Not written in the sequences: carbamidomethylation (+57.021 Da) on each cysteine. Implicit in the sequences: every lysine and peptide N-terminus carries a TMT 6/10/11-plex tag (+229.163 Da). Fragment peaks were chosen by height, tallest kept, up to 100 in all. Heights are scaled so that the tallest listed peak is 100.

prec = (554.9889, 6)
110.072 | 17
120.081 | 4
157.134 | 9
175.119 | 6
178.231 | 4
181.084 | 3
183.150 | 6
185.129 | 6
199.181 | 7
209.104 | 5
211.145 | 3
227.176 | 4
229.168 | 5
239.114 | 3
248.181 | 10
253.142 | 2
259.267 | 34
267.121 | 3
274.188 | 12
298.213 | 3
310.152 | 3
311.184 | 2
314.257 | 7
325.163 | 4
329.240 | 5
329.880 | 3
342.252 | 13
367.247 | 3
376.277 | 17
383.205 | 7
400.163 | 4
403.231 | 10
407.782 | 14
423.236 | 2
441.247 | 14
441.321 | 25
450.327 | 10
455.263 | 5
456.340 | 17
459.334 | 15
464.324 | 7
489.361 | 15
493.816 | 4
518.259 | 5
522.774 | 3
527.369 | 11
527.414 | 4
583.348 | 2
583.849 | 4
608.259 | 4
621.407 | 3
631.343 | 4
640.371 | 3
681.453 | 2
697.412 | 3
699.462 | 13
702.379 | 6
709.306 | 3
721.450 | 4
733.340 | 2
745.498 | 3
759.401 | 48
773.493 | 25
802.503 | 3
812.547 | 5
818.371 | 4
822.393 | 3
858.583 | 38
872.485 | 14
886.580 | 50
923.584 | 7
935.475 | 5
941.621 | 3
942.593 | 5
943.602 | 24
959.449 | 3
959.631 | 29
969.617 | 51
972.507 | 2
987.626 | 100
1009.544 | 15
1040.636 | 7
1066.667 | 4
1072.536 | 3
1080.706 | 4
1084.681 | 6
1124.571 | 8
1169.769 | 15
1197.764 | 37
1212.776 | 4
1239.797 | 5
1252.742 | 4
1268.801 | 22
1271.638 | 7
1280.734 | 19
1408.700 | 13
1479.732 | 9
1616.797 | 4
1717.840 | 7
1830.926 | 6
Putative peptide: EKGLTPLAILLTHAHFDHIGALDEVR [99%]
Molecular formula: C146[13C]8H248N38[15N]2O41
Precursor error: +4.1 ppm
Intensity explained: 61%
Backbone bonds with an ion: 23 of 25
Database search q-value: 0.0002
Taxon: Bacillus subtilis
Residues the ladder does not order: E1-G3
Fragment annotation: immonium H = 110.072; immonium F = 120.081; internal LA-CO = 157.134; y1 = 175.119; internal PL-CO = 183.150; internal LA = 185.129; internal IL-CO = 199.181; internal HA = 209.104; internal PL = 211.145; internal IL = 227.176; internal TH = 239.114; y2 = 274.188; internal LAI = 298.213; internal THA = 310.152; internal HFD = 400.163; y3 = 403.231; internal LTHA = 423.236; y4 = 518.259; y5 = 631.343; y6 = 702.379; a3 = 745.498; y7 = 759.401; b3 = 773.493; a4 = 858.583; y8 = 872.485; b4 = 886.580; b13(2+) = 923.584; a5 = 959.631; b5-H2O = 969.617; y17(2+) = 972.507; b5 = 987.626; y9 = 1009.544; b6-H2O = 1066.667; b6 = 1084.681; y10 = 1124.571; a7 = 1169.769; b7 = 1197.764; b8 = 1268.801; y11 = 1271.638; y12 = 1408.700; y13 = 1479.732; y14 = 1616.797; y15 = 1717.840; y16 = 1830.926

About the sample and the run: Species: Bacillus subtilis PY79. Experimental condition: strain: PY79; material: mature spores; extract: high pH reversed-phase peptide fraction; fraction: 7. Protease for the digest: trypsin. Spectrometer: Orbitrap Fusion.